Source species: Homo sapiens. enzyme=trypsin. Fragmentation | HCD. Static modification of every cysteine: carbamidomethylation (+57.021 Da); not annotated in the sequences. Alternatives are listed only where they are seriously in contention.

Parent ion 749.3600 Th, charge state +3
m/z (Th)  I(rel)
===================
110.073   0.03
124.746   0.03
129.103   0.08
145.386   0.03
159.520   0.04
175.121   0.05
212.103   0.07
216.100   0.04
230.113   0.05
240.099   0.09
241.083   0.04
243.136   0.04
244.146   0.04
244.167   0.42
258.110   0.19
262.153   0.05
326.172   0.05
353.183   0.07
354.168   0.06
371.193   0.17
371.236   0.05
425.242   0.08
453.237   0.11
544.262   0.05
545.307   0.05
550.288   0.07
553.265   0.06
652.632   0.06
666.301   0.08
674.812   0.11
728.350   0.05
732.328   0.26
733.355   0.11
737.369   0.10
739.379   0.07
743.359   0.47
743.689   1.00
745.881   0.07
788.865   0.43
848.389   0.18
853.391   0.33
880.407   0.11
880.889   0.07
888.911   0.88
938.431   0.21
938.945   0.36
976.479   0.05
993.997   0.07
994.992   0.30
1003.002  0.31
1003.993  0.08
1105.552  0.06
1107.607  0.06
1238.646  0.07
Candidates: {"QELVAELDQDEKDQQNTSR": "confident"}
Modifications: none; Elemental formula: C90H148N28O39; Theoretical neutral mass: 2245.0458 Da; Error: +5.5 ppm; Bond coverage: 13 of 18; Source protein: Mitogen-activated protein kinase kinase kinase 7 (MAP3K7, O43318); Position in protein: 548-566; Neutral mass: 2245.058 Da; Order not fixed by the main ion series: Q1-E2, Q9-D10, Q14-T17
What each peak is:
precursor-NH3+++: 743.689
y15++: 888.911
precursor-H2O+++: 743.359
y13++: 788.865
y14++: 853.391
y17++: 994.992
y12++: 732.328
y16++: 938.431
b2: 258.110
y7: 848.389
b3: 371.193
y15-NH3++: 880.407
b4-NH3: 453.237
y11++: 674.812
y6: 733.355
b2-H2O: 240.099
y11-NH3++: 666.301
b3-H2O: 353.183
y9++: 553.265
b3-NH3: 354.168
y1: 175.121
y8: 976.479
a2: 230.113
y9-H2O++: 544.262
y2: 262.153
b2-NH3: 241.083
internal NT: 216.100
internal EL: 243.136
y2-H2O: 244.146